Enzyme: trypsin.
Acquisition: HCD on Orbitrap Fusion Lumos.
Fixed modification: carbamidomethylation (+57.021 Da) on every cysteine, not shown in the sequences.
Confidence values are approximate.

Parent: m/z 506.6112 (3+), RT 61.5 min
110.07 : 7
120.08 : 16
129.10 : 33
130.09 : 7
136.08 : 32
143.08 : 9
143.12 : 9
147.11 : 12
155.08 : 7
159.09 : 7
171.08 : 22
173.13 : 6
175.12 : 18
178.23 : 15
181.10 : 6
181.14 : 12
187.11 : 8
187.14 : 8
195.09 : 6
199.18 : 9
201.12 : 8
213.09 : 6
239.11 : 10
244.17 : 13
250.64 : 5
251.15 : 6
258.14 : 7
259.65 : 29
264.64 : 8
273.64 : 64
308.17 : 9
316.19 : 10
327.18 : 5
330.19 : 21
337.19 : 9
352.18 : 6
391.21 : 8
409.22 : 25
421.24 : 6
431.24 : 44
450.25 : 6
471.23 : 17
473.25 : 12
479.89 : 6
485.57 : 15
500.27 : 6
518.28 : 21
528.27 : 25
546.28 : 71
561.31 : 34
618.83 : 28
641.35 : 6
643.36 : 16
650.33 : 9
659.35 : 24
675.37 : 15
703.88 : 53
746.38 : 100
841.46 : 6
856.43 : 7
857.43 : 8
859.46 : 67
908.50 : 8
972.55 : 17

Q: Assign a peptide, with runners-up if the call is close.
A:
1. HTLGHLLSLDSYR[Label:13C(6)], probability 0.99

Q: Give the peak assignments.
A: 181.14: y1 +R[Label:13C(6)], 431.24: y3 +SY, 746.38: y6 +SLD, 239.11: b2 +HT, 409.22: b4 +LG, 546.28: b5 +H, 273.64: b5(2+), 330.19: b6(2+) +L, 327.18: y2-NH3, 391.21: b4-H2O, 528.27: b5-H2O, 264.64: b5-H2O(2+), 641.35: b6-H2O, 421.24: b8-H2O(2+), 518.28: a5, 173.13: internal LS-CO, 195.09: internal GH, 201.12: internal LS, 251.15: internal HL, 308.17: internal LGH, 110.07: H immonium, 136.08: Y immonium